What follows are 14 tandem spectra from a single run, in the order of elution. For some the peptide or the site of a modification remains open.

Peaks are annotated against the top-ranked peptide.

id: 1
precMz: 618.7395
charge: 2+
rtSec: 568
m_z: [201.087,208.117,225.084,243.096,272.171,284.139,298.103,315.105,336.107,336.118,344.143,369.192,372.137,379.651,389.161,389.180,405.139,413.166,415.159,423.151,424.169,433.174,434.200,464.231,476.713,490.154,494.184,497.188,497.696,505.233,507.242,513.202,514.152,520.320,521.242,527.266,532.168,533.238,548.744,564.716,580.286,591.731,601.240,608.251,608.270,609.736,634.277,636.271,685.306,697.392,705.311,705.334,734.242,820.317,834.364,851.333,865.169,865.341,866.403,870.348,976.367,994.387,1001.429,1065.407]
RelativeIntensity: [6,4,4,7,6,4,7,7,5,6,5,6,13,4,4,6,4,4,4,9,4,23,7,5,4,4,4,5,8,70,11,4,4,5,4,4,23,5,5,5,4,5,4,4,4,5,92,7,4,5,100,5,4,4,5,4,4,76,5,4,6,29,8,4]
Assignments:
y4	434.200
y5	505.233
y6	634.277
y7	705.311
y8	865.341
y8++	433.174
y9	994.387
y9++	497.696
b2	243.096
b3	372.137
b4	532.168
y8-H2O++	424.169
y9-H2O	976.367
b2-H2O	225.084
b4-H2O	514.152
a3	344.143
precursor-H2O++	609.736
int(AE)	201.087
int(EC(+57.02)AE)	490.154
Assignment: (+42.01)-EAEC(+57.02)AEADSGR
How sure: highly likely, 85%
Close rivals: none in contention

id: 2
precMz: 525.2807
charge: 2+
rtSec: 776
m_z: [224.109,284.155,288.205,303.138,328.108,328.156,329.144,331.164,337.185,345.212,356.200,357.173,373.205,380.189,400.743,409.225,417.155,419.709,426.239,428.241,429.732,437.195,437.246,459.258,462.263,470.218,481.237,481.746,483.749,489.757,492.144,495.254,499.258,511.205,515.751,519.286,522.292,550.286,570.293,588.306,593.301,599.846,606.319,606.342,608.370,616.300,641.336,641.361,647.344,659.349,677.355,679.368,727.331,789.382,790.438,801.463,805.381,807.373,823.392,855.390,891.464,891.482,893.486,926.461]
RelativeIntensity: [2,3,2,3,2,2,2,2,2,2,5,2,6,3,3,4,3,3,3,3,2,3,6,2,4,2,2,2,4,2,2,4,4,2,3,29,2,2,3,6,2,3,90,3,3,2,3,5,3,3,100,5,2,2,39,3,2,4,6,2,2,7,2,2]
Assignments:
y4	462.263
y5	519.286
y6	606.319
y7	677.355
y8	790.438
y9	891.482
y10++	489.757
b4	373.205
b7	588.306
y7-H2O	659.349
y9-H2O++	437.246
b5-H2O	426.239
b7-H2O	570.293
a4	345.212
Assignment: ASTLASGVSSR(+14.02)
How sure: highly likely, 85%
Close rivals: none in contention

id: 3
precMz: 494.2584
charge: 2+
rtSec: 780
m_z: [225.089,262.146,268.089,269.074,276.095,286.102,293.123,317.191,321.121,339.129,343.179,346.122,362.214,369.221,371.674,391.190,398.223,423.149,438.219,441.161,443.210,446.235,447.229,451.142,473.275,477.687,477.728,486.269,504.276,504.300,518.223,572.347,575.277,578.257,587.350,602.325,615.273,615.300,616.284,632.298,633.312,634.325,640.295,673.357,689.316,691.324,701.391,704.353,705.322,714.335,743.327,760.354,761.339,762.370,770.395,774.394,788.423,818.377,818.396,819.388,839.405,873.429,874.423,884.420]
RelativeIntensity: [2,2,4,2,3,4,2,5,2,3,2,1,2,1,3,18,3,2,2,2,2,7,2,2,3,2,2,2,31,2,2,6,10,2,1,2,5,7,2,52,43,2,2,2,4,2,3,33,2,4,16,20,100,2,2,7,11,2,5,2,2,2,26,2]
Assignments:
y2	317.191
y3	446.235
y4	575.277
y5	632.298
y6	761.339
y7	874.423
y5-NH3	615.273
y6-H2O	743.327
Assignment: LLEGEEQR(+14.02)
How sure: more likely than not, 65%
Close rivals: LLEGEE(+14.02)QR (less likely, 25%)
Too few site-determining ions to place the modification firmly.

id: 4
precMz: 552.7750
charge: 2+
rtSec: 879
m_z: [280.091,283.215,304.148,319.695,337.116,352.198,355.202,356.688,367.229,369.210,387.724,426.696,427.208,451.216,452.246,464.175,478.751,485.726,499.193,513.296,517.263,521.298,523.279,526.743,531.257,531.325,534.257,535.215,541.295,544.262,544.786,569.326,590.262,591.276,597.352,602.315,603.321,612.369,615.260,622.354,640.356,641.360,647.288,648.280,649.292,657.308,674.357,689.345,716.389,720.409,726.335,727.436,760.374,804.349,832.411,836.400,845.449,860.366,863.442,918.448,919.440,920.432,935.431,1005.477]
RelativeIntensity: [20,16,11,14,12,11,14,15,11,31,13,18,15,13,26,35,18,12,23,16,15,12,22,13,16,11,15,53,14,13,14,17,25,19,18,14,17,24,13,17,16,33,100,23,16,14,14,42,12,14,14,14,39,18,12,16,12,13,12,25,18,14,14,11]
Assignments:
y5	590.262
y6	647.288
y7	760.374
y9	918.448
b7	602.315
y9-NH3++	451.216
precursor-NH3++	544.262
Assignment: SVSALGSC(+57.02)GPR(+14.02)
How sure: highly likely, 85%
Close rivals: none in contention

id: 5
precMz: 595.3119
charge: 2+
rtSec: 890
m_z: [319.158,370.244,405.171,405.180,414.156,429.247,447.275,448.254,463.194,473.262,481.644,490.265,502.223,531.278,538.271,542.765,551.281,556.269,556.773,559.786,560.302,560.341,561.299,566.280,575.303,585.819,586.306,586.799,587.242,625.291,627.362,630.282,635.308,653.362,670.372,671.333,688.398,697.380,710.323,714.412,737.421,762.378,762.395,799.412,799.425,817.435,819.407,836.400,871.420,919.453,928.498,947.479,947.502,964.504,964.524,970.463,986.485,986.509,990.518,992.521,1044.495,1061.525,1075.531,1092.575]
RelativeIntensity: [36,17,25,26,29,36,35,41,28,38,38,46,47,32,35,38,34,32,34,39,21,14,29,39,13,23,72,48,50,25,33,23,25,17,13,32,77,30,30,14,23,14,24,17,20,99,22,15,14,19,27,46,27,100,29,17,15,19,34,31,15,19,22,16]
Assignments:
y3	319.158
y5	560.341
y6	688.398
y7	817.435
y8	964.504
y9	1092.575
b4	502.223
b5	630.282
b8	986.485
y4-H2O	429.247
y6-H2O	670.372
y7-H2O	799.425
y8-NH3	947.479
y9-NH3	1075.531
y9-NH3++	538.271
precursor-H2O++	586.306
precursor-NH3++	586.799
int(QLK)	370.244
int(QFE)	405.171
Assignment: (+26.02)-AQFEQLKDGK
How sure: highly likely, 90%
Close rivals: none in contention

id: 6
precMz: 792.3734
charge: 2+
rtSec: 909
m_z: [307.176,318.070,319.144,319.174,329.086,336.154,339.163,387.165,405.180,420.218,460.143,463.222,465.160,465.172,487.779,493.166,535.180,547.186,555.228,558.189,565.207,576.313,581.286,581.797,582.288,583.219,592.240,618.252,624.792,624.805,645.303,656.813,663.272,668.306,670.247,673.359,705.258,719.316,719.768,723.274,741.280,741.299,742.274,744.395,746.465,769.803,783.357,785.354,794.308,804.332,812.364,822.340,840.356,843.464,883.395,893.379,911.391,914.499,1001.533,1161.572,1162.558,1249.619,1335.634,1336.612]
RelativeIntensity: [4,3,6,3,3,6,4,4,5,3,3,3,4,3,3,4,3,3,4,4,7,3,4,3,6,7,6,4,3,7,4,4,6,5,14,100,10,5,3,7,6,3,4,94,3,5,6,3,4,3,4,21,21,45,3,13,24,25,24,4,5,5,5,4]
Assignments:
y3	319.174
y4	420.218
y5	576.313
y6	673.359
y7	744.395
y8	843.464
y9	914.499
y10	1001.533
y11	1161.572
y11++	581.286
y12++	624.805
y13	1335.634
b3	336.154
b5	583.219
b6	670.247
b7	741.280
b8	840.356
b9	911.391
b4-H2O	405.180
b5-H2O	565.207
b7-H2O	723.274
b8-H2O	822.340
b9-H2O	893.379
a9	883.395
precursor-H2O++	783.357
Assignment: TFSSC(+57.02)SAVAPK(+27.99)TGSR
How sure: highly likely, 85%
Close rivals: none in contention

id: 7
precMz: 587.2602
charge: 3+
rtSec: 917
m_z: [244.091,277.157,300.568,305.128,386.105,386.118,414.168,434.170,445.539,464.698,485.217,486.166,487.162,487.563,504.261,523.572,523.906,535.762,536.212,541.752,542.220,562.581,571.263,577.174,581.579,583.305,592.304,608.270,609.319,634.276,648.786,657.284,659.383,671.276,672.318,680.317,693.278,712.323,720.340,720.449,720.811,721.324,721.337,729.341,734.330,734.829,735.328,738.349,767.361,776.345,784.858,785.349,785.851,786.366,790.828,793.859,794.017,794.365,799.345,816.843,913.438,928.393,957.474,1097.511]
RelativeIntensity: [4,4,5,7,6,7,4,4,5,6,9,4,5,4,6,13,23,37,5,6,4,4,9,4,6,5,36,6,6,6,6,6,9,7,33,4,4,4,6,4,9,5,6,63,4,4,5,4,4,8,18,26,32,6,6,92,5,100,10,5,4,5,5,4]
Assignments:
y4	504.261
y9++	535.762
y10++	592.304
y11++	672.318
y12++	729.341
y13++	793.859
b4	577.174
b11++	693.278
y12-H2O++	720.340
y13-H2O++	784.858
y13-NH3++	785.349
precursor-NH3+++	581.579
int(EN)	244.091
y13-NH3++ isotope	785.851
y13++ isotope	794.365
Assignment: (+26.02)-M(+15.99)ENC(+57.02)LGESRHEVEK
How sure: highly likely, 90%
Close rivals: none in contention

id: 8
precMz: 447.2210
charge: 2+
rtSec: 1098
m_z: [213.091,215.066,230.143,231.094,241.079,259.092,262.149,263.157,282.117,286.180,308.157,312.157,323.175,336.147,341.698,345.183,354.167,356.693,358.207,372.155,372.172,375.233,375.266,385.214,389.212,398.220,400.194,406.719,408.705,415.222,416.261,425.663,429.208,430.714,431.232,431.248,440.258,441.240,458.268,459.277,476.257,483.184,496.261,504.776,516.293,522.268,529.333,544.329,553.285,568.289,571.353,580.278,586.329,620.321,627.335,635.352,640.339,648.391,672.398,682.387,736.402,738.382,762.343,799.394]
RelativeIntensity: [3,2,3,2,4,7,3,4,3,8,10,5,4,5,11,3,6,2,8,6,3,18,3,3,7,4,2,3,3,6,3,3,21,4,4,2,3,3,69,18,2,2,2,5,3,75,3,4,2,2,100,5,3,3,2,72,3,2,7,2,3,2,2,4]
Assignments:
y2	262.149
y3	375.233
y4	522.268
y5	635.352
y6	736.402
b2	259.092
b3	372.172
y3-NH3	358.207
y4-CH4SO	458.268
y5-CH4SO	571.353
y6-CH4SO	672.398
b2-H2O	241.079
b3-H2O	354.167
a2	231.094
precursor-CH4SO++	415.222
Assignment: (+42.01)-DTLM(+15.99)ISR
How sure: more likely than not, 80%
Close rivals: none in contention

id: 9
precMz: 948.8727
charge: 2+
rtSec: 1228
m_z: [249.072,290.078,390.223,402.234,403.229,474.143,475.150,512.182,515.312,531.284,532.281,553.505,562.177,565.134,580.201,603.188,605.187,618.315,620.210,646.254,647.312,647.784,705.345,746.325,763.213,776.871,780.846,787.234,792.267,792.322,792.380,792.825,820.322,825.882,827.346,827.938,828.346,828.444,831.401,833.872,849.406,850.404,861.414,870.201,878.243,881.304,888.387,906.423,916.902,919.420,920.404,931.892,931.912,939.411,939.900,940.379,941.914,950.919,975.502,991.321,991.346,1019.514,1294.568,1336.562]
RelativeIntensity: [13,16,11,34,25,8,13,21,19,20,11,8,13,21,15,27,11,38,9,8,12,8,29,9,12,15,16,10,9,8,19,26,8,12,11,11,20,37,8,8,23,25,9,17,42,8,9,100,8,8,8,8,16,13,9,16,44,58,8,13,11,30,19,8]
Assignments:
y3	403.229
y5	531.284
y6	618.315
y7	705.345
y8	792.380
y9	849.406
y10	906.423
y11	1019.514
y13	1294.568
y13++	647.784
y15++	792.322
b4	474.143
b5	603.188
b6	763.213
b7	878.243
b8	991.321
y9-H2O	831.401
int(C(+57.02)EC(+57.02)D)	565.134
y9 isotope	850.404
Assignment: C(+39.99)VAC(+57.02)EC(+57.02)DLGGSSSGAEVR
How sure: more likely than not, 70%
Close rivals: none in contention

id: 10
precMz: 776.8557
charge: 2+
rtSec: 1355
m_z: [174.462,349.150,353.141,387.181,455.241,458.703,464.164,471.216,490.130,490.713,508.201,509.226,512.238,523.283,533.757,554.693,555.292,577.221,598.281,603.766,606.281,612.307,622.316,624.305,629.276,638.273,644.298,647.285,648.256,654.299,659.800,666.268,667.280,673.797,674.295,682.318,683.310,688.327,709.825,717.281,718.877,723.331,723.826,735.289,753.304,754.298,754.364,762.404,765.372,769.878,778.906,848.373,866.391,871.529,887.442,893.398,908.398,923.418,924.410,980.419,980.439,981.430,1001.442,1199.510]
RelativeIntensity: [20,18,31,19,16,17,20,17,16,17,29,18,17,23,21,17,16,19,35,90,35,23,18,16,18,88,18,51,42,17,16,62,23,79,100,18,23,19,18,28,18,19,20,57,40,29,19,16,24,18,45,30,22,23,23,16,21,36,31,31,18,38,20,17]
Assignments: none
Assignment: no reliable match

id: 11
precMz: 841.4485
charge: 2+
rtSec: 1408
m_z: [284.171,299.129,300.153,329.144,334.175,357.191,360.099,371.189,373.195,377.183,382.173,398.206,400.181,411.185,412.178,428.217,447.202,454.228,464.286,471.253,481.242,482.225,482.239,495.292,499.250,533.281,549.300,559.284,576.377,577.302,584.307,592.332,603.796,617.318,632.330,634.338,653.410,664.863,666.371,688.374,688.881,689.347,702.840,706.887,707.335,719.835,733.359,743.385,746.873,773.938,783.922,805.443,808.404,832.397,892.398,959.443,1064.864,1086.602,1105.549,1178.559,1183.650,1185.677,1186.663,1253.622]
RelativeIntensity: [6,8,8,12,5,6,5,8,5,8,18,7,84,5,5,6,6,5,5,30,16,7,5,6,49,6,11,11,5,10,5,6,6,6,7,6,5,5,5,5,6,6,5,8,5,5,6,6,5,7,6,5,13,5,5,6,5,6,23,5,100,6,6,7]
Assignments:
y10	1086.602
y11	1183.650
y11++	592.332
b3	329.144
b4	400.181
b5	499.250
b4-H2O	382.173
b5-H2O	481.242
b5-NH3	482.225
a5	471.253
Assignment: EAQAVPATLPE(+14.02)LEATK
How sure: less likely, 20%
Close rivals: EAQAVPATLPELE(+14.02)ATK (less likely, 20%)
Too few site-determining ions to place the modification firmly.

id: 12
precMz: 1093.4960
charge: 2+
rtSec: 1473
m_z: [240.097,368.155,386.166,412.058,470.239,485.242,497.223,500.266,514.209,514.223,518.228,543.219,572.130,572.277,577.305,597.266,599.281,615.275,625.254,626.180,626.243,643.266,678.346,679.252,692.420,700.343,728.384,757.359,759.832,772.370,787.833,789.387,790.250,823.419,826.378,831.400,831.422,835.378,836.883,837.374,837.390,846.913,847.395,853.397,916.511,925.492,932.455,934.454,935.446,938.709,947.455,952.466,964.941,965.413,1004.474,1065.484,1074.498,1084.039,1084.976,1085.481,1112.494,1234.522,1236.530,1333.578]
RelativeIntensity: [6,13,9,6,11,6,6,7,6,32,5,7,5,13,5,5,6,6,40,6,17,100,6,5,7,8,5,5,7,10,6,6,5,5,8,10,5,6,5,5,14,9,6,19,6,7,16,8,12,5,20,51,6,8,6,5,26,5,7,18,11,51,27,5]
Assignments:
y3	485.242
y4	572.277
y5	700.343
y8	1074.498
y9	1234.522
y10	1333.578
y12++	772.370
y13++	836.883
y15++	964.941
b3	386.166
b4	514.223
b5	643.266
b7	853.397
b8	952.466
b9	1112.494
b2-H2O	240.097
b3-H2O	368.155
b5-H2O	625.254
b5-NH3	626.243
b7-H2O	835.378
b8-H2O	934.454
b8-NH3	935.446
precursor-NH3++	1084.976
int(PLVC(+57.02))	470.239
Assignment: (+42.01)-SQQQEPLVC(+57.02)PNYQSYFR
How sure: more likely than not, 80%
Close rivals: none in contention

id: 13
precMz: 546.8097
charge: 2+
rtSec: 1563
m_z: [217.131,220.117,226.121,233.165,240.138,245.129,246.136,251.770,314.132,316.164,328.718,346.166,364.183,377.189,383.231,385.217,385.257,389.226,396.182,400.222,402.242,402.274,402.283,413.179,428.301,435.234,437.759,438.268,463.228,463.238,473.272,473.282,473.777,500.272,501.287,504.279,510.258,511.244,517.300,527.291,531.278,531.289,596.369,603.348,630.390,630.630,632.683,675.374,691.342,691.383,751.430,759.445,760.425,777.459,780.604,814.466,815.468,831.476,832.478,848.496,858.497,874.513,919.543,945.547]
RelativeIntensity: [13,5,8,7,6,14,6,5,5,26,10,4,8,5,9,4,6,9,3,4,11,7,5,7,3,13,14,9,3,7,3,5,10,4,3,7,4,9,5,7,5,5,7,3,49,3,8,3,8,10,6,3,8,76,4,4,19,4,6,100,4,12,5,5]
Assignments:
y3	402.283
y4	517.300
y5	630.390
y6	777.459
y7	848.496
y8	919.543
b2	245.129
b3	316.164
b4	463.238
b6	691.342
y3-NH3	385.257
y6-H2O	759.445
y6-NH3	760.425
y7-NH3	831.476
a2	217.131
a4	435.234
int(FIDK)	504.279
Assignment: (+26.02)-FAAFIDKVR
How sure: about even, 45%
Close rivals: none in contention

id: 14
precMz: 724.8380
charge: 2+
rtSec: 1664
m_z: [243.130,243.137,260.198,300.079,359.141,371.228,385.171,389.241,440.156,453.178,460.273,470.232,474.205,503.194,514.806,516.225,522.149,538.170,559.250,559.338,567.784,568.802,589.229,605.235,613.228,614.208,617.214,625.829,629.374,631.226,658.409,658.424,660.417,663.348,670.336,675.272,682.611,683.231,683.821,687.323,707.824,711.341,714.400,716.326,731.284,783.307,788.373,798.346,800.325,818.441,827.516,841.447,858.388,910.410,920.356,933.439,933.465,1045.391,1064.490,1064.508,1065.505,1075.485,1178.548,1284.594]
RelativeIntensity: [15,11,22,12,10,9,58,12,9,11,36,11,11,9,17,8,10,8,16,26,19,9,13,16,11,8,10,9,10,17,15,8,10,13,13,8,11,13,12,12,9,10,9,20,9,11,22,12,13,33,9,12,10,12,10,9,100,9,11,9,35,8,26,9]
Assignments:
y2	260.198
y3	389.241
y4	460.273
y5	559.338
y6	658.409
y7	818.441
y8	933.465
y9	1064.508
y10	1178.548
b3	385.171
y3-H2O	371.228
b5-H2O	613.228
b5-NH3	614.208
a2	243.137
precursor-NH3++	716.326
Assignment: (+42.01)-DLNMDC(+57.02)VVAEIK
How sure: highly likely, 90%
Close rivals: none in contention

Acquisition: The sample was obtained from Homo sapiens. Recorded for this sample: strain: HIEC-6; treatment: control IgG pull-down; extract: immunoprecipitation. Cleavage enzyme: trypsin. The mass spectrometer was Bruker Daltonics timsTOF series.